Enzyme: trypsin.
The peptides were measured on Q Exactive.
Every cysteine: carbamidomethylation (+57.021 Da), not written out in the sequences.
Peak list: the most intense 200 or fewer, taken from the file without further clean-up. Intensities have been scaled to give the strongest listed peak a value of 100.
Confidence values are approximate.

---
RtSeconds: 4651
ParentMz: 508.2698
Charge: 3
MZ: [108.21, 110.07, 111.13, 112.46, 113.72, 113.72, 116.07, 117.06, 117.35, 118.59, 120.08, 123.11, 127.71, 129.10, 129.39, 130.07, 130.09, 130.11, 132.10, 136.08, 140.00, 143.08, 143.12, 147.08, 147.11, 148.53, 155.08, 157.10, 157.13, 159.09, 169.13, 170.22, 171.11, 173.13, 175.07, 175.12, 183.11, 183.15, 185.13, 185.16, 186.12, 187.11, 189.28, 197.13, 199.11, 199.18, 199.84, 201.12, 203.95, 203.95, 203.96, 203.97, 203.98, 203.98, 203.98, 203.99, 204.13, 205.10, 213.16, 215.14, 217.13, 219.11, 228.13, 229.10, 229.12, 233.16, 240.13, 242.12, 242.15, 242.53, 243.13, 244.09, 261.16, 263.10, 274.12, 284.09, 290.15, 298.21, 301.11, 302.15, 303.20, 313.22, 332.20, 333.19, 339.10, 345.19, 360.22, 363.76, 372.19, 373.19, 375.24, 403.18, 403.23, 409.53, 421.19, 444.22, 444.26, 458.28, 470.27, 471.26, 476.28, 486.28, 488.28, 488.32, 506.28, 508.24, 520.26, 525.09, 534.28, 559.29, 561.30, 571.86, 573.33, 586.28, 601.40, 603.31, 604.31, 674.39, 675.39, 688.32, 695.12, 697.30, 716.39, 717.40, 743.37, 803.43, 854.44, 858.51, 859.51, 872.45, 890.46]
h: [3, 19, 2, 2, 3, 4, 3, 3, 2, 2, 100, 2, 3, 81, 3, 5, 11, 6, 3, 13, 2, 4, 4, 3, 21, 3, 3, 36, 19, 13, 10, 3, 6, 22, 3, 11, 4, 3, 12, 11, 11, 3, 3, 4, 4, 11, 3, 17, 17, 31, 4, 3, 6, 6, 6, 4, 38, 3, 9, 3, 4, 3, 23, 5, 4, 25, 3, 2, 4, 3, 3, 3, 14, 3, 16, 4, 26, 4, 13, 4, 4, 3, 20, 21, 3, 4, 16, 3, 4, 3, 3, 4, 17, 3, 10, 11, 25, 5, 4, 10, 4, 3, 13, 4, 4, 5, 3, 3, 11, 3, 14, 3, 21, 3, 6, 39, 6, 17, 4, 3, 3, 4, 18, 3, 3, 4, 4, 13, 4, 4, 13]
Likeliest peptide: IFAAMVSSLDQGVGK
Conf.: confident, 99%
Alternatives: none
Elemental formula: C67H111N17O21S; Precursor error: +1.0 ppm; Intensity explained: 46%; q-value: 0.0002; Measured neutral mass: 1521.788 Da
Labelled peaks:
immonium F: 120.08
y1-H2O: 129.10
y6: 603.31
y2: 204.13
int(FAA): 290.15
a2: 233.16
y1: 147.11
b3: 332.20
y7: 716.39
b4: 403.23
int(AAM): 274.12
y4: 360.22
b2: 261.16
y9: 890.46
y5: 488.28
int(DQG): 301.11
y1-NH3: 130.09
b5: 534.28
y2-H2O: 186.12
int(FAAM): 421.19
y5-NH3: 471.26
y6 M+1: 604.31
a5: 506.28
y3: 303.20
y9-H2O: 872.45
y8: 803.43
int(AMV): 302.15
int(SSLD): 403.18
y2-NH3: 187.11
y6-NH3: 586.28
int(AAMV): 373.19
y7 M+1: 717.40
a4: 375.24